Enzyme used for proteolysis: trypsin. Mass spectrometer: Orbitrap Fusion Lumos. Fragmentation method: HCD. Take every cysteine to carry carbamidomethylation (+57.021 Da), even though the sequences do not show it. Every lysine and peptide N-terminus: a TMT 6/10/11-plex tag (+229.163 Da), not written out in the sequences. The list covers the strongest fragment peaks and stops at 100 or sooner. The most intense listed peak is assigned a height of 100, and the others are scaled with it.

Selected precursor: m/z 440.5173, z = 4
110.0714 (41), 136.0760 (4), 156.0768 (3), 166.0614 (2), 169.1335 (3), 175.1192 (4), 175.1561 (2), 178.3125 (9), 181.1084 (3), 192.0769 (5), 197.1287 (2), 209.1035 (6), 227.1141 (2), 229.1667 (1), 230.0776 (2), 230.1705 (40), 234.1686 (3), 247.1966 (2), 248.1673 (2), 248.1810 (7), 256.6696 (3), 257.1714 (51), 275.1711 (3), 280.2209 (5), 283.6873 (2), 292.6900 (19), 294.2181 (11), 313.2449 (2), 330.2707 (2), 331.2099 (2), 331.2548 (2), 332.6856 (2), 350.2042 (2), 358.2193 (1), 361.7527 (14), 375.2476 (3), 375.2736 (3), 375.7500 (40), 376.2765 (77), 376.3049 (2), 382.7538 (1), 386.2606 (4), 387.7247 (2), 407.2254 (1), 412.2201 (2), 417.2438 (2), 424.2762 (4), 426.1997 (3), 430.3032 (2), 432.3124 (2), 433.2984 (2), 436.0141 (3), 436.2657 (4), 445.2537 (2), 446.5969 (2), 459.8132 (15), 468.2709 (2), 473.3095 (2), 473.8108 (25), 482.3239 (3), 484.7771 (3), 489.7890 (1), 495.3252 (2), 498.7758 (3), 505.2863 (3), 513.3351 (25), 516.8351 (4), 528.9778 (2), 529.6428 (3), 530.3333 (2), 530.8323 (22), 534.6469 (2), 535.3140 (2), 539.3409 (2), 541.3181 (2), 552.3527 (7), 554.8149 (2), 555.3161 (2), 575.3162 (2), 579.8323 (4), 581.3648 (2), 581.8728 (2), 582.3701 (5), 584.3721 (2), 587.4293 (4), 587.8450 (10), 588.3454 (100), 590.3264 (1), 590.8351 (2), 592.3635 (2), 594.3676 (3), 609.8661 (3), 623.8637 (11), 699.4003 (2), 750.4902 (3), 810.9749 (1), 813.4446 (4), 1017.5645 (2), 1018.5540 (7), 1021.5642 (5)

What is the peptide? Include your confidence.
- KYPVNDAHK 99%

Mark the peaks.
110.0714 (Imm-H) | 136.0760 (Imm-Y) | 169.1335 (PV-CO internal) | 181.1084 (AH-CO internal) | 197.1287 (PV internal) | 209.1035 (AH internal) | 230.0776 (ND internal) | 230.1705 (tag ion) | 257.1714 (y2++) | 292.6900 (y3++) | 294.2181 (b1++) | 350.2042 (y4++) | 375.7500 (b2++) | 376.2765 (y1) | 407.2254 (y5++) | 424.2762 (b3++) | 426.1997 (PVND internal) | 436.0141 (parent-H2O++++) | 436.2657 (parent-NH3++++) | 473.8108 (b4++) | 495.3252 (y2-H2O) | 505.2863 (y7++) | 513.3351 (y2) | 530.8323 (b5++) | 579.8323 (b6-NH3++) | 584.3721 (y3) | 587.4293 (b1) | 588.3454 (b6++) | 623.8637 (b7++) | 699.4003 (y4) | 750.4902 (b2) | 813.4446 (y5)